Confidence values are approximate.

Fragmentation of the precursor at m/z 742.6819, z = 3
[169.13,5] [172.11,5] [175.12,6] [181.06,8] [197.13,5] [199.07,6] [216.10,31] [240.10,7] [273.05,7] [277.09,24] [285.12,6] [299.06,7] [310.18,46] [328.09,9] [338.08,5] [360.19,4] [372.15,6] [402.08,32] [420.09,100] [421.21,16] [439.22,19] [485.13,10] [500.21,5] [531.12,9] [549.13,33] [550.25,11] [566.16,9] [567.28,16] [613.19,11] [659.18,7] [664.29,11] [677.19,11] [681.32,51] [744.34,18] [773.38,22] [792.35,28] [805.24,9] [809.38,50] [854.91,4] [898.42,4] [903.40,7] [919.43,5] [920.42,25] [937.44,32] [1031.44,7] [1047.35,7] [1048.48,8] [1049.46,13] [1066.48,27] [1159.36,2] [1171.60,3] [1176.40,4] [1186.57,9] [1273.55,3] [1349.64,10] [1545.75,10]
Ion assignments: y10 at 1186.57, y11 +Y at 1349.64, y13 +PV at 1545.75, y13(2+) at 773.38, y14(2+) +Y at 854.91, b2 +SQ at 216.10, b2-NH3 at 199.07, b5-H2O at 500.21
Rank 1: SQNTSYPVYSENTDDKHLK (0.90)
Modifications: none; Monoisotopic mass: 2225.0237 Da; Cleavages seen: 5 of 18; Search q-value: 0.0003; Source protein: Adenomatous polyposis coli protein (Apc, Q61315); Protein positions: 1068-1086; Protein's organism: Mus musculus; Observed mass: 2225.024 Da; Stretches of unproven order: S1-Q2, N3-S5, P7-V8, S10-K19

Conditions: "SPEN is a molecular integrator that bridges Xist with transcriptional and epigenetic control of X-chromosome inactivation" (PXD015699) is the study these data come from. The sample material stems from Mus musculus. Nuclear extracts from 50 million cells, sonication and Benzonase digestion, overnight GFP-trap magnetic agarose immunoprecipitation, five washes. Conditions of this sample: material: nuclear extract; extract: GFP-trap immunoprecipitate. Digestion protease: trypsin. MS2 spectra: HCD, acquired on Q Exactive HF-X.